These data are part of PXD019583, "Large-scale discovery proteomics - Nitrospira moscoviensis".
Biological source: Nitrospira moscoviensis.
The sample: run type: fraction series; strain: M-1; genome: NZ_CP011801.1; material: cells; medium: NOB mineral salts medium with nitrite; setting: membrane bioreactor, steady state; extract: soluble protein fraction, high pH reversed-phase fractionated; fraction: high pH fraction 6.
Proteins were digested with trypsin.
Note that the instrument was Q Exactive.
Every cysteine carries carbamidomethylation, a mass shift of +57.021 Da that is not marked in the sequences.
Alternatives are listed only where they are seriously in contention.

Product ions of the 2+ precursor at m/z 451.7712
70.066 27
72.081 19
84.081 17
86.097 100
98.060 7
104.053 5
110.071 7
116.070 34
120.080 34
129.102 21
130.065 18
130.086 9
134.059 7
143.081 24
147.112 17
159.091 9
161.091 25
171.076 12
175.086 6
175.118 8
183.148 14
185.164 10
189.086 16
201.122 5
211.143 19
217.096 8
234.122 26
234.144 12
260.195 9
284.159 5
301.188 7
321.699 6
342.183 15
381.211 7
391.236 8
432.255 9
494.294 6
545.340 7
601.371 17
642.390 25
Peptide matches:
1) STLPLMLK [0.99]
Modifications: none
Intensity explained: 56%
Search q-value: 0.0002
Species: Nitrospira moscoviensis
Residues the ladder does not order: S1-T2, P4-L5
Marked peaks:
mz,ion
70.066,imm. P
84.081,imm. K-NH3
86.097,imm. L/I
104.053,imm. M
129.102,y(1)-H2O
130.086,y(1)-NH3
147.112,y(1)
161.091,a(2)
171.076,b(2)-H2O
183.148,internal LP-CO
189.086,b(2)
211.143,internal LP
260.195,y(2)
284.159,b(3)-H2O
301.188,y(5) 2+
342.183,internal PLM
381.211,b(4)-H2O
391.236,y(3)
494.294,b(5)-H2O
601.371,y(5)